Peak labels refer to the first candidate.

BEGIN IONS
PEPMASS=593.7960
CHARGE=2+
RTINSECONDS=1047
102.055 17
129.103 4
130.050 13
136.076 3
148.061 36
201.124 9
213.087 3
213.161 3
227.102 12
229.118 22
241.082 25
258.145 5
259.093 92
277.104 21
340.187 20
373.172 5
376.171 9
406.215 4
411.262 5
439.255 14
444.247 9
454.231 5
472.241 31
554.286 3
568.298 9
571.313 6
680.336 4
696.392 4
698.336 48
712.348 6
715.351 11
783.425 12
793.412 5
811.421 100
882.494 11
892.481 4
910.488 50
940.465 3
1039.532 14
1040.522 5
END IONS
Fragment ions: 102.055 -> immonium E | 130.050 -> y1-H2O | 148.061 -> y1 | 201.124 -> internal-VE-CO | 213.161 -> internal-IV | 227.102 -> internal-PE | 229.118 -> internal-VE | 258.145 -> b2 | 259.093 -> y2-H2O | 277.104 -> y2 | 340.187 -> internal-PEI | 373.172 -> b3 | 376.171 -> y3 | 406.215 -> b7++ | 439.255 -> internal-VPEI | 444.247 -> a4 | 454.231 -> b4-H2O | 472.241 -> b4 | 568.298 -> internal-PEIVE | 698.336 -> b6 | 715.351 -> y6 | 783.425 -> a7 | 793.412 -> b7-H2O | 811.421 -> b7 | 882.494 -> a8 | 892.481 -> b8-H2O | 910.488 -> b8 | 1039.532 -> b9
Putative peptide: KEDVPEIVEE
ID confidence: confident
Modifications: none
Molecular formula: C51H83N11O21
Matched intensity: 89%
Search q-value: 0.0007
Specificity: one end was not made by the enzyme

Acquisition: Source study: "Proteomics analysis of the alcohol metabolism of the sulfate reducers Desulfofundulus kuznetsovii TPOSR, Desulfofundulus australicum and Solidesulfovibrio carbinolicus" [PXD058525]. Recorded for this sample: organism: Desulfofundulus kuznetsovii; strain: TPOSR; material: cells; genotype: wild type; treatment: electron donor: butanol; dose: 5 mM; medium: sulfate basal medium with cobalt and vitamin B12; time: mid-exponential phase; setting: 55 °C. Proteolysis: trypsin. Instrument used: Orbitrap Exploris 480. Fragmentation used: HCD.